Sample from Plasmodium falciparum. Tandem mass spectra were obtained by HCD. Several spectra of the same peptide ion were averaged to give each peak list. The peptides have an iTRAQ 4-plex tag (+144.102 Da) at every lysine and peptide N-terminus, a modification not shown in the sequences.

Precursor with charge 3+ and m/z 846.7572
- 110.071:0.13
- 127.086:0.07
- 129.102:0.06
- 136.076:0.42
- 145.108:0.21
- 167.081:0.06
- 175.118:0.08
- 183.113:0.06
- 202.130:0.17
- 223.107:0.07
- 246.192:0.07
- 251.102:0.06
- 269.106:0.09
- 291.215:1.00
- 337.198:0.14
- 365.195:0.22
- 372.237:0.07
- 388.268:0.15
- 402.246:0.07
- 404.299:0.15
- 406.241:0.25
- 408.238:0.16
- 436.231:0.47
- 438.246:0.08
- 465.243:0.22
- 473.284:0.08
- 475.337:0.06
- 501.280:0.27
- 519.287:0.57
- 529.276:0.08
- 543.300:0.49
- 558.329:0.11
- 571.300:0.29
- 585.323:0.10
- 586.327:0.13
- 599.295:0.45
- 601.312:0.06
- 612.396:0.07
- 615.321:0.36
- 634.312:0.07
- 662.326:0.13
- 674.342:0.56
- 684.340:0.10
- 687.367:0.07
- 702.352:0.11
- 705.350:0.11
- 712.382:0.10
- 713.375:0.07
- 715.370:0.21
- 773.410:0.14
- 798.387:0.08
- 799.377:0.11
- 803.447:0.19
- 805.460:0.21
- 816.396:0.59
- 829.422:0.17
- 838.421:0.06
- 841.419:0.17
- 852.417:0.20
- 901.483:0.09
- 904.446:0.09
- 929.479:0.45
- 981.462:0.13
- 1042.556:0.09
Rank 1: LNENSNLILSYNDMVMHDK - 99%
Mods: only the fixed ones; Molecular formula: C103[13C]6H176N28[15N]2O35S2; Order not shown by the fragments: L1-N2, L9-D13
Ion assignments: 110.071 (immonium H); 136.076 (immonium Y); 145.108 (cleaved tag); 223.107 (SY-CO internal); 251.102 (SY internal); 269.106 (MH internal); 291.215 (y1); 372.237 (b2); 406.241 (y2); 473.284 (a3); 501.280 (b3); 543.300 (y3); 615.321 (b4); 674.342 (y4); 684.340 (b5-H2O); 702.352 (b5); 773.410 (y5); 798.387 (b6-H2O); 799.377 (b6-NH3); 816.396 (b6); 901.483 (a7); 904.446 (y6); 929.479 (b7); 1042.556 (b8)